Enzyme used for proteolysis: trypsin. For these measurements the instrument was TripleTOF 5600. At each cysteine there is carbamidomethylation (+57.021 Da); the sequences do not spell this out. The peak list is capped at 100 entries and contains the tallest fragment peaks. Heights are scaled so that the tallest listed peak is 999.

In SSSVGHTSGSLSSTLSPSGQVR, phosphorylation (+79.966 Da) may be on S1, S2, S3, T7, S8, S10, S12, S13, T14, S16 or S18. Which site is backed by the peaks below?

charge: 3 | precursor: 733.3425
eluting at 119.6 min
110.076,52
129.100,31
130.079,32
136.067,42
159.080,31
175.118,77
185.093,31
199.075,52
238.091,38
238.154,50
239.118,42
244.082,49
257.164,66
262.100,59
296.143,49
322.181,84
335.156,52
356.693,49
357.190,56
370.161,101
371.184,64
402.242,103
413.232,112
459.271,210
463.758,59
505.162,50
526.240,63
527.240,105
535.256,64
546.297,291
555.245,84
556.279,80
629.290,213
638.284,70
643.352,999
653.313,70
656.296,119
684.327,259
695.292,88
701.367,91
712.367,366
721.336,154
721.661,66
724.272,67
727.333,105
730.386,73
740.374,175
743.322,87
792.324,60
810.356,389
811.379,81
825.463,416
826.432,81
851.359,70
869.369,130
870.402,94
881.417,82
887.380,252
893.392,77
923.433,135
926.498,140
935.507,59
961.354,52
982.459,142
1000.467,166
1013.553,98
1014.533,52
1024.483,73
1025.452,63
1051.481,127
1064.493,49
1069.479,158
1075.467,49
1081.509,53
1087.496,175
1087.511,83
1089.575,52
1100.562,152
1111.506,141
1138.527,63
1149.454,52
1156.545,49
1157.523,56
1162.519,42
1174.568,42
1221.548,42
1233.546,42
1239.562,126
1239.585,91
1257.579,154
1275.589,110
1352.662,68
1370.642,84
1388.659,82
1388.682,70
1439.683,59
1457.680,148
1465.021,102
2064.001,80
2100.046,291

The modification is located at S16, i.e. SSSVGHTSGSLSSTLS(ph)PSGQVR. Ion evidence (y7 at 810.356, y8 at 923.433 and b14 at 1275.589) fits S16, not T14. The assignment to S16 agrees with y6^2 at 322.181, y5 at 546.297 and y6 at 643.352, while the assignment to S18 does not. S16 accounts for y7 at 810.356, y8 at 923.433 and b14 at 1275.589, which S13 cannot do.

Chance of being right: 0.99
Marked peaks: 175.118 y1, 402.242 y3, 459.271 y4, 546.297 y5, 643.352 y6, 322.181 y6^2, 810.356 y7, 923.433 y8, 1024.483 y9, 1111.506 y10, 262.100 b3, 555.245 b6, 656.296 b7, 743.322 b8, 887.380 b10, 1000.467 b11, 1087.496 b12, 1275.589 b14, 638.284 b14^2, 1388.659 b15, 257.164 y2-NH3, 712.367 y7-H3PO4, 792.324 y7-H2O, 356.693 y7-H3PO4^2, 825.463 y8-H3PO4, 413.232 y8-H3PO4^2, 926.498 y9-H3PO4, 463.758 y9-H3PO4^2, 1013.553 y10-H3PO4, 1100.562 y11-H3PO4, 869.369 b10-H2O, 982.459 b11-H2O, 1069.479 b12-H2O, 535.256 b12-H2O^2, 1156.545 b13-H2O, 1257.579 b14-H2O, 629.290 b14-H2O^2, 1370.642 b15-H2O, 1457.680 b16-H3PO4, 727.333 p-H2O^3